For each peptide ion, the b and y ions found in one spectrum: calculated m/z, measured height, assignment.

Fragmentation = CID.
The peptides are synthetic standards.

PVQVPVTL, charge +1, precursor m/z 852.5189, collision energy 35
325.187/570 = b3
424.255/1000 = b4
429.271/710 = y4
521.308/80 = b5
528.339/170 = y5
620.377/370 = b6
656.398/110 = y6
721.424/570 = b7